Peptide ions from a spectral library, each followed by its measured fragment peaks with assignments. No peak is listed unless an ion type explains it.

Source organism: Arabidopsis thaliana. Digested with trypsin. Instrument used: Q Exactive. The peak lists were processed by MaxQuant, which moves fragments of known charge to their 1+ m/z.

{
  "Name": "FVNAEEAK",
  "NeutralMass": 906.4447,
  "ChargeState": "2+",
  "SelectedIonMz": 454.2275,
  "mz_values": [120.080, 129.102, 130.085, 147.112, 158.092, 173.091, 186.086, 200.138, 201.086, 201.122, 214.117, 218.149, 219.148, 247.143, 259.091, 315.128, 329.180, 330.127, 347.191, 361.185, 444.171, 458.223, 476.235, 547.269, 644.285, 661.311, 760.381],
  "intensity_values": [777, 107, 42, 60, 24, 17, 77, 11, 35, 25, 16, 135, 878, 127, 32, 85, 92, 57, 84, 13, 113, 33, 113, 141, 161, 999, 194],
  "assignment": ["immonium F", "y1-H2O", "y1-NH3", "y1", "internal NA-CO", "internal AE-CO", "internal NA", "y2-H2O", "internal AE", "y2-NH3", "internal VN", "y2", "a2", "b2", "internal EE", "internal NAE", "y3-H2O", "internal AEE", "y3", "b3", "internal NAEE", "y4-H2O", "y4", "y5", "y6-NH3", "y6", "y7"]
}
Probability correct: 0.99

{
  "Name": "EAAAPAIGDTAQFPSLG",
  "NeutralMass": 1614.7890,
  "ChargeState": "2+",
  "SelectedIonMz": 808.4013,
  "mz_values": [120.080, 157.096, 167.080, 169.096, 173.127, 185.091, 189.122, 201.085, 201.122, 217.131, 245.126, 254.111, 272.122, 276.153, 280.163, 282.178, 298.173, 314.147, 325.148, 332.158, 343.158, 355.195, 373.205, 422.198, 454.226, 493.236, 511.245, 520.272, 606.318, 624.330, 897.428, 968.468, 1096.519, 1225.567, 1243.585, 1273.629],
  "intensity_values": [85, 41, 85, 37, 18, 232, 114, 37, 42, 17, 29, 140, 218, 77, 154, 64, 89, 46, 84, 61, 119, 35, 999, 26, 122, 23, 103, 250, 35, 172, 22, 20, 263, 59, 328, 64],
  "assignment": ["immonium F", "internal PS-CO", "internal PS-H2O", "internal AP", "internal SL-CO", "internal PS", "y2", "b2", "internal SL", "internal FP-CO", "internal FP", "b3-H2O", "b3", "y3", "internal PSL-H2O", "internal PAI", "internal PSL", "internal FPS-H2O", "b4-H2O", "internal FPS", "b4", "y4-H2O", "y4", "b5-H2O", "internal PAIGD", "b6-H2O", "b6", "y5", "b7-H2O", "b7", "b10", "b11", "b12", "b13-H2O", "b13", "y13"]
}
Probability correct: 0.99

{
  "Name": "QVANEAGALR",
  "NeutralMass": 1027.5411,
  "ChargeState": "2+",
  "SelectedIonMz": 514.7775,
  "mz_values": [175.118, 186.086, 200.138, 210.122, 211.107, 228.133, 244.091, 271.174, 281.159, 282.143, 288.201, 315.127, 359.238, 395.199, 396.187, 416.259, 487.296, 525.227, 616.339, 713.353, 723.339, 730.379, 784.390, 801.416, 900.489],
  "intensity_values": [150, 99, 343, 154, 43, 80, 23, 24, 40, 32, 12, 44, 19, 14, 19, 387, 488, 81, 201, 17, 19, 326, 93, 999, 21],
  "assignment": ["y1", "internal AN", "a2", "b2-H2O", "b2-NH3", "b2", "internal NE", "a3", "b3-H2O", "b3-NH3", "y2", "internal ANE", "y3", "b4-H2O", "b4-NH3", "y4", "y5", "b5-NH3", "y6", "y7-NH3", "b8-H2O", "y7", "y8-NH3", "y8", "y9"]
}
Probability correct: 0.99

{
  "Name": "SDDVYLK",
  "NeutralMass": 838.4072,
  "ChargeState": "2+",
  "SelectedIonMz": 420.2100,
  "mz_values": [129.102, 130.086, 136.076, 147.113, 175.071, 185.055, 187.108, 203.066, 215.103, 231.061, 242.186, 249.159, 260.196, 277.154, 300.082, 318.092, 330.129, 378.165, 399.151, 417.161, 423.260, 491.248, 493.192, 522.328, 637.355, 734.374, 752.381],
  "intensity_values": [204, 176, 201, 360, 394, 16, 42, 388, 123, 24, 57, 90, 414, 24, 32, 252, 187, 412, 20, 58, 460, 21, 61, 350, 999, 27, 480],
  "assignment": ["y1-H2O", "y1-NH3", "immonium Y", "y1", "a2", "b2-H2O", "internal DV-CO", "b2", "internal DV", "internal DD", "y2-H2O", "internal YL-CO", "y2", "internal YL", "b3-H2O", "b3", "internal DDV", "internal DVY", "b4-H2O", "b4", "y3", "internal DVYL", "internal DDVY", "y4", "y5", "y6-H2O", "y6"]
}
Probability correct: 0.99